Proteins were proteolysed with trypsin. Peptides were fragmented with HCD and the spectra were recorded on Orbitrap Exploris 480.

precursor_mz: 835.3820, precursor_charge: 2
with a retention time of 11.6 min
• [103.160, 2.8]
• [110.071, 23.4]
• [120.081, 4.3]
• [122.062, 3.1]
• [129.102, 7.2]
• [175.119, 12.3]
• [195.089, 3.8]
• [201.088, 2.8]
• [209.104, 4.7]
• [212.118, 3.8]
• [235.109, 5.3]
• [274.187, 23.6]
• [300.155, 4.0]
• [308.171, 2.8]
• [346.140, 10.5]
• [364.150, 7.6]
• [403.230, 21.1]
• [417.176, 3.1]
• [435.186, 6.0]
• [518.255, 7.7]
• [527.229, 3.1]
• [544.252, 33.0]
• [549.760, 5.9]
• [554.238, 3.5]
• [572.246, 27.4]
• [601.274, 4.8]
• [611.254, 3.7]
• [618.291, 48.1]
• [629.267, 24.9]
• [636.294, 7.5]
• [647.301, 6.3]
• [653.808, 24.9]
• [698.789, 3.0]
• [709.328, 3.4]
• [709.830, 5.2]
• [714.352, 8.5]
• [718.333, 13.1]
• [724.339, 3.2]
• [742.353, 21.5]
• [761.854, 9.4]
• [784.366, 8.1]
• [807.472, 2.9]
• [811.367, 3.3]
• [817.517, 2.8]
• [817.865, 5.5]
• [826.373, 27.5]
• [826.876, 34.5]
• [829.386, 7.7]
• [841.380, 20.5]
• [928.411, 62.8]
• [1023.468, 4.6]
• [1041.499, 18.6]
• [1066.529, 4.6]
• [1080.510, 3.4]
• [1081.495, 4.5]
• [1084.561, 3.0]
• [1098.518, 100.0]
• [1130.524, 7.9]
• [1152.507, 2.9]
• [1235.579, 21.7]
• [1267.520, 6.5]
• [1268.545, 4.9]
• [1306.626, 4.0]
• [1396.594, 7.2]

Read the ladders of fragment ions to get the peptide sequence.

For the precursor at m/z 835.3820 in charge state 2+, the neutral mass is 1668.749 Da.

y series, reading in from the C-terminus, initial value water plus a proton (19.018):
y1 175.119: +156.101 = R
y2 274.187: +99.068 = V
y3 403.230: +129.043 = E
y4 518.255: +115.025 = D
y5 647.301: +129.046 = E
y6 784.366: +137.065 = H
y7 841.380: +57.014 = G
y8 928.411: +87.031 = S
y9 1041.499: +113.088 = L/I
y10 1098.518: +57.019 = G
y11 1235.579: +137.061 = H
y12 1306.626: +71.047 = A
Going from the last y ion to the whole peptide (MH+): 363.13 = an unread stretch

Beginning at a proton (1.007), read the b ions from the N-terminus:
b2 235.109: +234.102 = a gap consistent with A + Y, or F + S, or H + P
b3 364.150: +129.041 = E
b4 435.186: +71.036 = A
b5 572.246: +137.060 = H
b6 629.267: +57.021 = G
b7 742.353: +113.086 = L/I
b8 829.386: +87.033 = S
b10 1023.468: +194.082 = a gap consistent with G + H
b11 1152.507: +129.039 = E
b12 1267.520: +115.013 = D
From the last b ion to the whole peptide (MH+ - H2O): 384.23 = an unread stretch

That gives [234.102 Da]EAHGLSGHEDEVR; these steps do not settle the rest. Each L may be isoleucine.

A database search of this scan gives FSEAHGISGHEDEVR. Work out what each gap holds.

Gap 234.102 -> FS (234.100)
Calculated mass 1668.749 Da; observed 1668.749 Da.

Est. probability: 0.99
What each peak is: 1098.52 = y10 | 928.41 = y8 | 618.29 = y11²⁺ | 826.88 = p-NH3²⁺ | 544.25 = a5 | 826.37 = p-H2O²⁺ | 572.25 = b5 | 629.27 = b6 | 653.81 = y12²⁺ | 274.19 = y2 | 110.07 = immonium H | 1235.58 = y11 | 742.35 = b7 | 403.23 = y3 | 841.38 = y7 | 1041.50 = y9 | 718.33 = y13²⁺ | 175.12 = y1 | 346.14 = b3-H2O | 761.85 = y14²⁺ | 714.35 = a7 | 784.37 = y6 | 518.26 = y4 | 829.39 = b8 | 364.15 = b3 | 1396.59 = b13 | 1267.52 = b12 | 647.30 = y5 | 435.19 = b4 | 549.76 = y10²⁺ | 235.11 = b2 | 709.83 = y13-H2O²⁺ iso1 | 601.27 = a6 | 209.10 = int. AH | 1023.47 = b10 | 1081.50 = y10-NH3 | 120.08 = immonium F | 1306.63 = y12 | 195.09 = int. HG | 611.25 = b6-H2O | 554.24 = b5-H2O | 1080.51 = y10-H2O | 709.33 = y13-H2O²⁺ | 811.37 = b8-H2O | 724.34 = b7-H2O | 417.18 = b4-H2O | 698.79 = b13²⁺ | 1152.51 = b11 | 201.09 = int. EA | 308.17 = int. HGI